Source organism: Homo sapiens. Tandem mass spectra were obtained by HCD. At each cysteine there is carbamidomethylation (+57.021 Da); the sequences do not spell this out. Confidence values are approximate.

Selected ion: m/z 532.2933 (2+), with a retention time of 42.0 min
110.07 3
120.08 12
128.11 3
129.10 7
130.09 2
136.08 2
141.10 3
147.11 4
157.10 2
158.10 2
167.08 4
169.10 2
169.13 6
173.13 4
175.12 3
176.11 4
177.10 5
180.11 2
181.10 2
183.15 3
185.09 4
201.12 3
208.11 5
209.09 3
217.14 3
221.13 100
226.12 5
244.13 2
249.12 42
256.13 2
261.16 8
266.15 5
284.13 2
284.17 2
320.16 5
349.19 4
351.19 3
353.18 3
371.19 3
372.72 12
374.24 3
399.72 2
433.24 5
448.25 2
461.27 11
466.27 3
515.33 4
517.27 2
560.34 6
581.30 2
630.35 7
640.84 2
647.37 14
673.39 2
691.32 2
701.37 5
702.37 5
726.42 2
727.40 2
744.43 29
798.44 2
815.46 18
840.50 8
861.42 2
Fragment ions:
147.11,y1 +K
261.16,y2 +N
374.24,y3 +L
461.27,y4 +S
560.34,y5 +V
647.37,y6 +S
744.43,y7 +P
372.72,y7^2+
815.46,y8 +A
249.12,b2 +TF
320.16,b3 +A
129.10,y1-18
130.09,y1-17
244.13,y2-17
630.35,y6-17
726.42,y7-18
727.40,y7-17
399.72,y8-17^2+
221.13,a2
141.10,internal AP-28
157.10,internal PS-28
167.08,internal PS-18
169.10,internal AP
173.13,internal SL-28
185.09,internal PS
201.12,internal SL
256.13,internal APS
371.19,internal PSVS
120.08,imm(F)
Putative peptide: TFAPSVSLNK (99%)
Mods: none
Calculated mass: 1062.5710 Da
Mass error: +1.0 ppm
Share of listed intensity explained: 73%
Source protein: PDZ and LIM domain protein 7 (PDLIM7, Q9NR12)
Precursor neutral mass: 1062.572 Da
Order not fixed by the main ion series: T1-F2